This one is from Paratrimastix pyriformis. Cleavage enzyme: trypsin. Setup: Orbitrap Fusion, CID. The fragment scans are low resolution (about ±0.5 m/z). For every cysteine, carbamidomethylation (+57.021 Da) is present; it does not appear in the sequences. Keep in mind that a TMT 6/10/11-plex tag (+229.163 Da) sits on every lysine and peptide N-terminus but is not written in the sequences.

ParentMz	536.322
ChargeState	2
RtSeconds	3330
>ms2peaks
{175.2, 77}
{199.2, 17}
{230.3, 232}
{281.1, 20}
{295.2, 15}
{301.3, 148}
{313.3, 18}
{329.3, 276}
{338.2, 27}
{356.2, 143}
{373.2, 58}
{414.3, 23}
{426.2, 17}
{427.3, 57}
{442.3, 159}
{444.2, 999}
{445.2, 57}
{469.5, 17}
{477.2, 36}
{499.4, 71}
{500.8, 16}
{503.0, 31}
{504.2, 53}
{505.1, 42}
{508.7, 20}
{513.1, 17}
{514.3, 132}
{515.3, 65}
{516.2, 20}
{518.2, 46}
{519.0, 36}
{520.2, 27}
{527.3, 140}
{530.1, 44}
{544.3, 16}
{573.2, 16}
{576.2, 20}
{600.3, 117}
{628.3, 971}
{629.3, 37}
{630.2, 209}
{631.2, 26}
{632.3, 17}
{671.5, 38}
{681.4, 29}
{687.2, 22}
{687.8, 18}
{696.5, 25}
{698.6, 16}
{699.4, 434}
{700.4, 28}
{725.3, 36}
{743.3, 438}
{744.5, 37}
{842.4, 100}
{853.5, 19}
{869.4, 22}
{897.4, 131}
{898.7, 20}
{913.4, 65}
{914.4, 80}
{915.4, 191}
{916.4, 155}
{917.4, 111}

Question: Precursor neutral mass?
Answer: Neutral mass: 1070.629 Da; formula: (m/z − 1.00728) × 2.

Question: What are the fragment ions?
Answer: 175.2 y1 | 301.3 a1 | 329.3 b1 | 356.2 y3-17 | 373.2 y3 | 414.3 a2 | 427.3 y4-17 | 442.3 b2 | 444.2 y4 | 445.2 y4 iso1 | 499.4 b3 | 527.3 p-18^2 | 600.3 a4 | 628.3 b4 | 629.3 b4 iso1 | 630.2 y6 | 631.2 y6 iso1 | 671.5 a5 | 681.4 b5-18 | 699.4 b5 | 700.4 b5 iso1 | 725.3 y7-18 | 743.3 y7 | 744.5 y7 iso1 | 897.4 b7

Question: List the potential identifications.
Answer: VIGEAPTR
Reliability: 99%
Alternatives: nothing close